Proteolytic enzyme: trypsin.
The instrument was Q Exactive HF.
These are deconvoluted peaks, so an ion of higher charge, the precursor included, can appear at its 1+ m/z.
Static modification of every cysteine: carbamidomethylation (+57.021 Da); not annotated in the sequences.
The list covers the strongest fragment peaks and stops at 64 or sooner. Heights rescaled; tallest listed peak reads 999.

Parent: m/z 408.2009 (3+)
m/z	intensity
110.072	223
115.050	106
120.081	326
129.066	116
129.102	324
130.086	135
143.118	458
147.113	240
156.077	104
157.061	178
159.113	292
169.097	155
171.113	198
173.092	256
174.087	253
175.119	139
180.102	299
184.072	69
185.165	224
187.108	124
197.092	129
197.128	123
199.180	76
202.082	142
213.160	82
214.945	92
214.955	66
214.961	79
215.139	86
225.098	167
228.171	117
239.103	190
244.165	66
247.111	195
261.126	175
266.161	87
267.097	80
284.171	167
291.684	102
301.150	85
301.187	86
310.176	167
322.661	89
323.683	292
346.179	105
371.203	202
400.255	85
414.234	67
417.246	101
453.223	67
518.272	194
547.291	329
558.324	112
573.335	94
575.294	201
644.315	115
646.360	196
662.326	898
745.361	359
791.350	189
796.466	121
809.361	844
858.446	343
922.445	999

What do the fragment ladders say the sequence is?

Precursor record: m/z 408.2009 | charge 3+ | neutral mass 1221.581 Da.

Series: y; read from: C-terminus; start: water plus a proton (19.018):
y1 147.113: +128.095 = K
y2 284.171: +137.058 = H
y3 371.203: +87.032 = S
y4 518.272: +147.069 = F
y5 575.294: +57.022 = G
y6 662.326: +87.032 = S
y7 809.361: +147.035 = M(+15.99)
y8 922.445: +113.084 = L/I
Step from the last y ion to MH+: 300.14 = an unread stretch

b ladder as read from the N-terminus, with a proton (1.007) as the base:
b2 202.082: +201.075 = maybe N + S; order not shown
b3 301.150: +99.068 = V
b4 414.234: +113.084 = L/I

So far the sequence reads [gap 201.075]VLM(ox)SGFSHK, with masses in place of the unread parts. L is written for L/I.

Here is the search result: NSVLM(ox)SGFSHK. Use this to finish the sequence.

201.075: NS, 201.075 by calculation
Whole peptide: calculated 1221.581 Da, measured 1221.581.

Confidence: near certain
Interpreted peaks:
immonium H 110.072
immonium F 120.081
y1-H2O+ 129.102
y1-NH3+ 130.086
y1+ 147.113
internal SV-CO 159.113
internal SV-H2O 169.097
a2+ 174.087
b2-H2O+ 184.072
internal VL-CO 185.165
internal SV 187.108
b2+ 202.082
internal VL 213.160
internal SH 225.098
internal LM(ox) 261.126
y2-H2O+ 266.161
y2+ 284.171
b3+ 301.150
y6-H2O++ 322.661
y3+ 371.203
b4+ 414.234
y4+ 518.272
y5+ 575.294
y6-H2O+ 644.315
y6+ 662.326
y7-CH4SO+ 745.361
y7-H2O+ 791.350
y7+ 809.361
y8-CH4SO+ 858.446
y8+ 922.445